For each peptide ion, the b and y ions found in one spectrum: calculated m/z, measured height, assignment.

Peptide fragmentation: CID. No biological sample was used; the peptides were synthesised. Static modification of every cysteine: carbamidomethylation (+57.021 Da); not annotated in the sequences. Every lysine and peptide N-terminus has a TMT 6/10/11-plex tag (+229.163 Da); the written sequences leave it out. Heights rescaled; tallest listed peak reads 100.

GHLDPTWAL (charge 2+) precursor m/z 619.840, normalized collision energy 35
287.192	2	b1
326.684	1	b4++
375.211	1	b5++
389.218	3	y3
424.251	2	b2
425.735	10	b6++
476.748	1	y8++
490.266	6	y4
518.774	62	b7++
537.335	9	b3
554.293	100	b8++
587.319	27	y5
652.362	41	b4
702.346	4	y6
749.414	2	b5
815.430	2	y7
850.462	15	b6
1036.541	2	b7

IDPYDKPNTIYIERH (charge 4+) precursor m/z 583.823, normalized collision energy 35
277.656	2	y4++
312.178	2	y2
381.537	1	y9+++
415.730	2	y6++
441.220	11	y3
458.281	30	b2
466.253	2	y7++
500.623	8	y10+++
523.275	6	y8++
554.305	21	y4
555.334	17	b3
571.801	9	y9++
595.845	100	b6++
625.670	68	y13+++
701.393	10	b8++
717.368	71	y5
718.397	35	b4
726.405	32	b14+++
750.430	2	y10++
751.916	46	b9++
808.458	41	b10++
830.452	5	y6
833.424	8	b5
889.475	5	y12++
931.500	2	y7
946.532	1	b12++
1011.053	2	b13++
1045.542	1	y8
1142.595	1	y9

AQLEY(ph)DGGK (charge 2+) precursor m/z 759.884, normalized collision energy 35
301.207	13	b1
376.276	18	y1
429.266	25	b2
433.297	6	y2
489.213	11	y6++
490.319	100	y3
542.350	13	b3
605.346	9	y4
609.784	2	y8++
671.393	23	b4
848.375	14	y5
914.422	6	b5
977.418	4	y6
1029.449	80	b6
1086.471	5	b7
1090.502	19	y7
1143.492	8	b8

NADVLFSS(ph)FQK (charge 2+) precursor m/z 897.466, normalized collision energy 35
344.213	8	b1
376.276	26	y1
415.250	10	b2
504.334	9	y2
530.277	100	b3
629.346	30	b4
632.831	1	y8++
651.403	43	y3
690.344	2	y9++
725.863	1	y10++
742.430	46	b5
818.401	19	y4
889.498	14	b6
905.433	4	y5
976.530	13	b7
1052.502	14	y6
1143.528	2	b8
1165.586	13	y7
1264.654	29	y8
1379.681	6	y9
1418.656	6	b10
1450.718	4	y10